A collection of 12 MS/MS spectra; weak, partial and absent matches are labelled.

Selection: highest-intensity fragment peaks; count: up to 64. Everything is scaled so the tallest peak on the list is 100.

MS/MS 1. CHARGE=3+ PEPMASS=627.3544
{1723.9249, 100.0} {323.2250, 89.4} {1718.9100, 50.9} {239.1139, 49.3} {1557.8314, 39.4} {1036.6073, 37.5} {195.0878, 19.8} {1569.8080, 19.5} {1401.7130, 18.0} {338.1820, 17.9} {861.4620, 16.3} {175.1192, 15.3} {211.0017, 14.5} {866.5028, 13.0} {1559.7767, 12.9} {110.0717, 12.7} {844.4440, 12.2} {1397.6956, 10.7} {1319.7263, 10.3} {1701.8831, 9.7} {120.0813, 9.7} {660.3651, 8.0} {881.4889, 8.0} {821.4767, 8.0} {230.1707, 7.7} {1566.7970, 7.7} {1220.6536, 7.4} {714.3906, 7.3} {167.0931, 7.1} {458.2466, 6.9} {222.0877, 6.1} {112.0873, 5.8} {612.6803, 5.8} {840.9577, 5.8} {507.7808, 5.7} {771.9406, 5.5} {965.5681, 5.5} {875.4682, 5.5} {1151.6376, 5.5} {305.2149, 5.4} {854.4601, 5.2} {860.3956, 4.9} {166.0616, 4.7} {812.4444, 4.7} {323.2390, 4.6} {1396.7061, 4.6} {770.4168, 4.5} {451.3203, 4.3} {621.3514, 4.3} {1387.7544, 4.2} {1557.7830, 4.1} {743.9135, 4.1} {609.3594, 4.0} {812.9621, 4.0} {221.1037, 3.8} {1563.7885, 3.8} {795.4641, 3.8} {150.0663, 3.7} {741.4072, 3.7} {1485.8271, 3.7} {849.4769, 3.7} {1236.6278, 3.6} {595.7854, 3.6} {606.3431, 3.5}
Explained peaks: -
Candidate sequences: not identified
Neutral mass: 1879.041 Da

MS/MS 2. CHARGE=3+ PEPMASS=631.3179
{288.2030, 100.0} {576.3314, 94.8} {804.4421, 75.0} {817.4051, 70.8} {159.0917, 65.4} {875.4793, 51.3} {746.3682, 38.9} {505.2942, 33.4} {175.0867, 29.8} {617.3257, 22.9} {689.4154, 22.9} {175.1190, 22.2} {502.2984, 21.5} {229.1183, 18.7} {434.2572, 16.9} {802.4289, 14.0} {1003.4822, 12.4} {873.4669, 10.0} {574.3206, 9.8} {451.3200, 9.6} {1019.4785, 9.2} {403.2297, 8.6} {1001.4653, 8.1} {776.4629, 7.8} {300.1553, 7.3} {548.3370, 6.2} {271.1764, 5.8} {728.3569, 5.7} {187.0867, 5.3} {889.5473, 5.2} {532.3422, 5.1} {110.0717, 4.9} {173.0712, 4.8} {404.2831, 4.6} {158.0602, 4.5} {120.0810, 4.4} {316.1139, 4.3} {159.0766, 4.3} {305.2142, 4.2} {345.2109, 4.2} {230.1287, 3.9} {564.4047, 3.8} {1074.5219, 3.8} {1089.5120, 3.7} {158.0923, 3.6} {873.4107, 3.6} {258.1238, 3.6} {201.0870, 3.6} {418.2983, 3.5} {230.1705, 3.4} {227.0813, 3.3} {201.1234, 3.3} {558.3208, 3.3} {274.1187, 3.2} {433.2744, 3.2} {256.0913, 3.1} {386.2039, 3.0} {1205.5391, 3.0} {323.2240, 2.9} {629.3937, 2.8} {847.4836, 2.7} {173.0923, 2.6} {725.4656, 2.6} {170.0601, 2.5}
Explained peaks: -
Candidate sequences: no reliable match
Neutral mass: 1890.932 Da

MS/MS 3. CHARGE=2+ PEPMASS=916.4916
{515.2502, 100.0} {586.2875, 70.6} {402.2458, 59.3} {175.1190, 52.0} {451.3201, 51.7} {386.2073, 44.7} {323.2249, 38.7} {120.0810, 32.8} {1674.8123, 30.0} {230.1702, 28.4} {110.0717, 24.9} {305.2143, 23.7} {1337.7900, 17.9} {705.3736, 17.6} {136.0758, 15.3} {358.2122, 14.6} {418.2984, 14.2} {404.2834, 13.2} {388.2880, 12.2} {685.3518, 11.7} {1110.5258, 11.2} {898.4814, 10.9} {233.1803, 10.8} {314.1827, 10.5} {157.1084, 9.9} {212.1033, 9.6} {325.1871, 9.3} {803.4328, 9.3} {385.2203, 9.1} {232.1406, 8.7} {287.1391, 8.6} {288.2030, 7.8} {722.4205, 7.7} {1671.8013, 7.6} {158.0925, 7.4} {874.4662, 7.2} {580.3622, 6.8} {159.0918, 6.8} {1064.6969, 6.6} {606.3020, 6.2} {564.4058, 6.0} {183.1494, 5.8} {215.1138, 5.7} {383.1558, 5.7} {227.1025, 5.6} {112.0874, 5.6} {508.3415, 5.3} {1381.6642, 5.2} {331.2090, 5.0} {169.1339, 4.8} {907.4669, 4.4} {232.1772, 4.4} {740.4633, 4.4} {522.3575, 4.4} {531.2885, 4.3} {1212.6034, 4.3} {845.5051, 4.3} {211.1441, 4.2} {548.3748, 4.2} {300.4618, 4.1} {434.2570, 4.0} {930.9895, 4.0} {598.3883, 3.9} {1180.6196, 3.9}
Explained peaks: -
Candidate sequences: no confident match
Neutral mass: 1830.969 Da

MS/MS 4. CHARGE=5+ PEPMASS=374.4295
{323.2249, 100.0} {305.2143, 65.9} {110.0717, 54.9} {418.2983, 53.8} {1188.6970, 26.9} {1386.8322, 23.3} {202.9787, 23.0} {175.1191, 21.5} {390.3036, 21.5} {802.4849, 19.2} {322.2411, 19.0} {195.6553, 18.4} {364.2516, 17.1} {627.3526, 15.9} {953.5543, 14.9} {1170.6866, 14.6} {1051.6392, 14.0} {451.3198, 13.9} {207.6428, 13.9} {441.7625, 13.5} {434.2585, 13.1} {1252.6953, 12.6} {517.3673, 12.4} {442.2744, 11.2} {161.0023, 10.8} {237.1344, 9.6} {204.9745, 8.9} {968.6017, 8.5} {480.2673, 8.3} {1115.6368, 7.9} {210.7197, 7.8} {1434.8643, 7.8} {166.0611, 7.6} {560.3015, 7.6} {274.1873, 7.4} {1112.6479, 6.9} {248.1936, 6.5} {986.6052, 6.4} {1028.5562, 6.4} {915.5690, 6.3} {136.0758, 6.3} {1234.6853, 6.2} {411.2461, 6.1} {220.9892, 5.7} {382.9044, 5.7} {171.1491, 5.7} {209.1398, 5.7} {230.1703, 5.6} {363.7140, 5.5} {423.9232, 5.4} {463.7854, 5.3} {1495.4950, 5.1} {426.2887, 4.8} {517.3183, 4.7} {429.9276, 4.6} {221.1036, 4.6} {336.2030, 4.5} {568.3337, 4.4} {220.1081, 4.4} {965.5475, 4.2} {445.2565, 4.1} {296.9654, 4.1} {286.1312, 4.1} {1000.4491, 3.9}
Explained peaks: -
Candidate sequences: unassigned
Neutral mass: 1867.111 Da

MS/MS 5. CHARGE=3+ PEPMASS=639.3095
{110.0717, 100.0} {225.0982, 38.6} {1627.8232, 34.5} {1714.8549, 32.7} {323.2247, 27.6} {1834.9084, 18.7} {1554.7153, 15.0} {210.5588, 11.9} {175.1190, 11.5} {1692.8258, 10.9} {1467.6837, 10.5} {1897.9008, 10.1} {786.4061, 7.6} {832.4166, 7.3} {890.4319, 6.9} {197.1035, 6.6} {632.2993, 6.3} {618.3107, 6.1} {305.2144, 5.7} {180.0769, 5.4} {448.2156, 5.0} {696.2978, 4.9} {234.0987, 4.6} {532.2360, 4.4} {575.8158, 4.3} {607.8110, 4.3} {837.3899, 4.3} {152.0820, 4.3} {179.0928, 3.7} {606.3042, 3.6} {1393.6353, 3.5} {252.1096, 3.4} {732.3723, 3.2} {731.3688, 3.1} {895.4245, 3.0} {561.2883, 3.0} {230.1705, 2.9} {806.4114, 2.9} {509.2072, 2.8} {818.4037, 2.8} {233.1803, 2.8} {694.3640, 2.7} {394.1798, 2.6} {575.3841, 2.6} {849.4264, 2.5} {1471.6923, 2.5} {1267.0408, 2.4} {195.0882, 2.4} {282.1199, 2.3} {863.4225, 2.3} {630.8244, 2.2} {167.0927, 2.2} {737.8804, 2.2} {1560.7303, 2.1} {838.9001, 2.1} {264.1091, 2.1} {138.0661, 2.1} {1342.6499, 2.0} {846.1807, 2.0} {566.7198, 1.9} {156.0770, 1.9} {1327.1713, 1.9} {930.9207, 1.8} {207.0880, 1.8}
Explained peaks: -
Candidate sequences: no reliable match
Neutral mass: 1914.907 Da

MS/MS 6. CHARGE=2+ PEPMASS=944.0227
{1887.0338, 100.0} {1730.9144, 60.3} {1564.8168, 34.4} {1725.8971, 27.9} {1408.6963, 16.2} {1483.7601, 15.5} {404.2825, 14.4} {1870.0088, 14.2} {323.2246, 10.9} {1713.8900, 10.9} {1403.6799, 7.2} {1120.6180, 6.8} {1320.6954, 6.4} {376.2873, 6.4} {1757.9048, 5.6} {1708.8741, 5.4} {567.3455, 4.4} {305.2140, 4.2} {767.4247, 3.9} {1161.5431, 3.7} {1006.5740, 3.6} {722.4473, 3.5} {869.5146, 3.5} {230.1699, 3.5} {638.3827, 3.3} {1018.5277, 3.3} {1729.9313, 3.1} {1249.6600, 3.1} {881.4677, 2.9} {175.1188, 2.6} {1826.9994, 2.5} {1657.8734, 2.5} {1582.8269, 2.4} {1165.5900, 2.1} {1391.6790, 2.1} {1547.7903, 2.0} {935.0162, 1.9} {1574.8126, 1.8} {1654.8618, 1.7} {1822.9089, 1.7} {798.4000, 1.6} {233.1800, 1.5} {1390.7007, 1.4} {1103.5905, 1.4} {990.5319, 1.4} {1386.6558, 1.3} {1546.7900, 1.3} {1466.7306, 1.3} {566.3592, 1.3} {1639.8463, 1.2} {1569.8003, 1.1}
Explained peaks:
  175.12 y1
  305.21 tag ion
  376.29 a1
  404.28 b1
  567.35 b2
  935.02 p-H2O^2
  1320.70 y8
  1466.73 y9-NH3
  1483.76 y9
  1887.03 p
Candidate sequences: {"[+304.2071]-VYQFEDHGK[+304.2071]R": 0.45}
Neutral mass: 1886.031 Da

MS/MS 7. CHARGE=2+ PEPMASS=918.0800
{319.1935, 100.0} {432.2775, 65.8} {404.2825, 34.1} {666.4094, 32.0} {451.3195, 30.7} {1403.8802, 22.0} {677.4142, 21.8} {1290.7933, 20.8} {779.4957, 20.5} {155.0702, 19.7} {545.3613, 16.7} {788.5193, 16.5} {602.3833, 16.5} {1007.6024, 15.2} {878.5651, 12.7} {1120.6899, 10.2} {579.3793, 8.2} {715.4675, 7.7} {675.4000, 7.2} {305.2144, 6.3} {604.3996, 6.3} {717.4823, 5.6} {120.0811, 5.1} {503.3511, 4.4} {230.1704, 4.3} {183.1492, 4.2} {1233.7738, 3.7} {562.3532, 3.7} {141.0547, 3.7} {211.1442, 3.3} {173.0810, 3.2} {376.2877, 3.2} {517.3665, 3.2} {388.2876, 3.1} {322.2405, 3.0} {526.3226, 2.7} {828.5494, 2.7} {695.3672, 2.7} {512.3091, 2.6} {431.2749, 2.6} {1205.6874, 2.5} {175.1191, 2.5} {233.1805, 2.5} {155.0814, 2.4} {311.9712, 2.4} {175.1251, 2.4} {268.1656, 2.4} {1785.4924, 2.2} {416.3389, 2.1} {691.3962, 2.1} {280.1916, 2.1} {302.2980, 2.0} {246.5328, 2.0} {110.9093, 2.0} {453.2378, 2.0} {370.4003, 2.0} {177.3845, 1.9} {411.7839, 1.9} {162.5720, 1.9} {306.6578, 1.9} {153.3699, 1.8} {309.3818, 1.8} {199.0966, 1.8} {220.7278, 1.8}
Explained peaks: -
Candidate sequences: no confident match
Neutral mass: 1834.145 Da

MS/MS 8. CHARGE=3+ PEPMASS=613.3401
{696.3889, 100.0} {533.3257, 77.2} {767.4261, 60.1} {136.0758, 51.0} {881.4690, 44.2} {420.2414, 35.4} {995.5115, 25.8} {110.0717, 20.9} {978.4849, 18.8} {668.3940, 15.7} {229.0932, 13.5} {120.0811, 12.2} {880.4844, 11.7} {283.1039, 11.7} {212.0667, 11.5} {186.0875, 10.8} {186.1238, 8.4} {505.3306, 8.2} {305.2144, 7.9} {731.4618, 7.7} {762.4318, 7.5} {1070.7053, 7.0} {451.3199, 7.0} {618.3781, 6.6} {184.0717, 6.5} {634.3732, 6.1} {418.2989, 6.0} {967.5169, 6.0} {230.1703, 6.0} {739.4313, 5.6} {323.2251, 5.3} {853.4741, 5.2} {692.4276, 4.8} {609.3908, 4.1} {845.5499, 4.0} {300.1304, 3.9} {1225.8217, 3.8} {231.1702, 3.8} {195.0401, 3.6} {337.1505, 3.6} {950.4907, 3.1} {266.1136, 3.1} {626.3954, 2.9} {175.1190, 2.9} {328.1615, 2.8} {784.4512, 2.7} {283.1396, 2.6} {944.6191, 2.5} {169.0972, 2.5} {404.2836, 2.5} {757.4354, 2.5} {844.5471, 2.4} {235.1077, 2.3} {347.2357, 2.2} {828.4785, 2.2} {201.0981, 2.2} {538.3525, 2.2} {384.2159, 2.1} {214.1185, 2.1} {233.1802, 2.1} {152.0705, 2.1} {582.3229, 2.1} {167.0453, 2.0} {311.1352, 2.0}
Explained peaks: -
Candidate sequences: unassigned
Neutral mass: 1836.998 Da

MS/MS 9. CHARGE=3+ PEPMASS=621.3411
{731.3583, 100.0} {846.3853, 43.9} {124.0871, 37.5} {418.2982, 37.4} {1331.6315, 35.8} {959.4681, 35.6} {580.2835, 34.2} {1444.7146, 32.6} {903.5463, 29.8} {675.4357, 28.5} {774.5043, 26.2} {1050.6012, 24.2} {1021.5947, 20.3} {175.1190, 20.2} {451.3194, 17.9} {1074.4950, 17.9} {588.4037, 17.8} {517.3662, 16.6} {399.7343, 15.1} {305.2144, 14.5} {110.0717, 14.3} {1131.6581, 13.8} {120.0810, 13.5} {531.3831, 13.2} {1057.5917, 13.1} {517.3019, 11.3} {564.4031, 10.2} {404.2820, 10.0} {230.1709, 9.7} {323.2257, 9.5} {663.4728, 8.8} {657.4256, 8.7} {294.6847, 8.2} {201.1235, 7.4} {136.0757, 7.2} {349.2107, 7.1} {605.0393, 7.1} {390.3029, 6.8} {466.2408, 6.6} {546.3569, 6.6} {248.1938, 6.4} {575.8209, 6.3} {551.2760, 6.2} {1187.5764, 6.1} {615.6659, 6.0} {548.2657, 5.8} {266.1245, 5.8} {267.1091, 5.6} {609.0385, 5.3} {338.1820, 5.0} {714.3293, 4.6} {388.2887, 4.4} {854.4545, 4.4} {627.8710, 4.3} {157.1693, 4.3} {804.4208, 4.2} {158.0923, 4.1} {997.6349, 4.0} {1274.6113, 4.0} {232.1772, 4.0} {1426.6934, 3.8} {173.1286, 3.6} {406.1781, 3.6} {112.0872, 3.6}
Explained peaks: -
Candidate sequences: unknown
Neutral mass: 1861.001 Da

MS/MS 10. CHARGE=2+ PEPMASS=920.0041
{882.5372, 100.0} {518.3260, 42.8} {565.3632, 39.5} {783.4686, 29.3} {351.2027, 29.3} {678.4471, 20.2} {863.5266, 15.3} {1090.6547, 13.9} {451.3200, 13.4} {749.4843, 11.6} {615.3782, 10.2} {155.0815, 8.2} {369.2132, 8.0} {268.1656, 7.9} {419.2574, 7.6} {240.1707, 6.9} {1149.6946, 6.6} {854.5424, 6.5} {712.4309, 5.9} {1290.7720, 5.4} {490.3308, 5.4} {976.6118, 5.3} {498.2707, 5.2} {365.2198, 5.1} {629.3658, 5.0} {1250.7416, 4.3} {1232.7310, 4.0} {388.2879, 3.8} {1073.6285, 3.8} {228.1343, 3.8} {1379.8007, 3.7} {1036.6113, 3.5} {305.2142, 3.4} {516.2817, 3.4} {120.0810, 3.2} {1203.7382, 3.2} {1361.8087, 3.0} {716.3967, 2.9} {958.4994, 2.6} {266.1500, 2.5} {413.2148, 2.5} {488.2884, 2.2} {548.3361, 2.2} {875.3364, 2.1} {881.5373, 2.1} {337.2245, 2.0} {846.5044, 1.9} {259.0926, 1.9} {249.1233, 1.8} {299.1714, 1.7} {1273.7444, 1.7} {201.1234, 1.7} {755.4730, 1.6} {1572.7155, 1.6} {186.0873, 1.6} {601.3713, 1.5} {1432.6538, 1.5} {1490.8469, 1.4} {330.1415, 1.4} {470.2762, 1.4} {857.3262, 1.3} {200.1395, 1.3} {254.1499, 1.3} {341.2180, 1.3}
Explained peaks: -
Candidate sequences: unknown
Neutral mass: 1837.994 Da

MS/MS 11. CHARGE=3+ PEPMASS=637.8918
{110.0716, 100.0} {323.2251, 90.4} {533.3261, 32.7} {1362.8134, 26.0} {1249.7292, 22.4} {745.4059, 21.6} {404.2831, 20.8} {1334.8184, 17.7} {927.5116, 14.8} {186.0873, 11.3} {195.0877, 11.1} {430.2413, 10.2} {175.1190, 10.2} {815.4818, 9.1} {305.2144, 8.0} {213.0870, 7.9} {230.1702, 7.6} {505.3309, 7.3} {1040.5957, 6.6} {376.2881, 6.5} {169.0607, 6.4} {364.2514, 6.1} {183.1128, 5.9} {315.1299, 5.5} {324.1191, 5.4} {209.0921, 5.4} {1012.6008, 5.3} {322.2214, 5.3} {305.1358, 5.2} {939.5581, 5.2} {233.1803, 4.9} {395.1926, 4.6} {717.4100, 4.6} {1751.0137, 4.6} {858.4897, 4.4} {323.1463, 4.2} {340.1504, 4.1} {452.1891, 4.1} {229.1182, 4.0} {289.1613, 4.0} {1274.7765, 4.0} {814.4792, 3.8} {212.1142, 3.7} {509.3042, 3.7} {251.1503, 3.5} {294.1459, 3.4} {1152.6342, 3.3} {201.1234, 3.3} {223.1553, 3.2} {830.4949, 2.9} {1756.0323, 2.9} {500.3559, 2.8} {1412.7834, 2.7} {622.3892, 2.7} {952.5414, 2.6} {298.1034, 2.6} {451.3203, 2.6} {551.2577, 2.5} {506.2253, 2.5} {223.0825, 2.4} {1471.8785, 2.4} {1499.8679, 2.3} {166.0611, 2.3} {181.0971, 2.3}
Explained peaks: -
Candidate sequences: unknown
Neutral mass: 1910.654 Da

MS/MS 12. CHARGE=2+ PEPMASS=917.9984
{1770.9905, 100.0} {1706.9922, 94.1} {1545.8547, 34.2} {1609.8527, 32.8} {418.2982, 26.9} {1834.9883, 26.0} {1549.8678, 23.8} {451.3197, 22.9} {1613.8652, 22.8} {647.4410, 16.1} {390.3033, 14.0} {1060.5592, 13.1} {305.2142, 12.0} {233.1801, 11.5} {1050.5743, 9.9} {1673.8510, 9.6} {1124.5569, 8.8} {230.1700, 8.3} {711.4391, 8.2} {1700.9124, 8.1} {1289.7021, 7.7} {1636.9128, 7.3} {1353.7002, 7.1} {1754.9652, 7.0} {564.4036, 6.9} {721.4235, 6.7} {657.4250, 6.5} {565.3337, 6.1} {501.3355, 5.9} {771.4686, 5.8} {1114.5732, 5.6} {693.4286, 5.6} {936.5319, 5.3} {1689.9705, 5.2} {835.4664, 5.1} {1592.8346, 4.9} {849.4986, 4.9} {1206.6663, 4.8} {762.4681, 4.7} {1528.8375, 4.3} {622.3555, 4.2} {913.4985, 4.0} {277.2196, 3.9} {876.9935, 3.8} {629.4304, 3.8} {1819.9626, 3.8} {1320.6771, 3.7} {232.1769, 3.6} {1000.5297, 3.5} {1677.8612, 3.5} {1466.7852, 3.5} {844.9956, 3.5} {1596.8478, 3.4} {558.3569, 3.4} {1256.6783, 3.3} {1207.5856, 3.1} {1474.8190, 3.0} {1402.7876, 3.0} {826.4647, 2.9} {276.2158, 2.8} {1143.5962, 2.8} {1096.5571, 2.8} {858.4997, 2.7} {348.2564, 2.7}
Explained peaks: -
Candidate sequences: none found
Neutral mass: 1833.982 Da

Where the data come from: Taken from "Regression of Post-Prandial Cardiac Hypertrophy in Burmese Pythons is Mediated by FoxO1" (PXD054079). The analysed material came from Python bivittatus. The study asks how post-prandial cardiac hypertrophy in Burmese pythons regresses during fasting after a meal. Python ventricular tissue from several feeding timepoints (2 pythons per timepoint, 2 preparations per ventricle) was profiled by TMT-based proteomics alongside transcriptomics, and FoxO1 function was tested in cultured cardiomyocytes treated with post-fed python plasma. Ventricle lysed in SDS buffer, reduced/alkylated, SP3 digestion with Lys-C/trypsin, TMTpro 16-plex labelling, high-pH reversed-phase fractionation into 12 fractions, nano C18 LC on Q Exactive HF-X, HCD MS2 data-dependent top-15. The peptides come from proteins digested with trypsin. Tandem mass spectra were obtained on Q Exactive HF-X. Note that fragments of known charge are reported as if singly charged.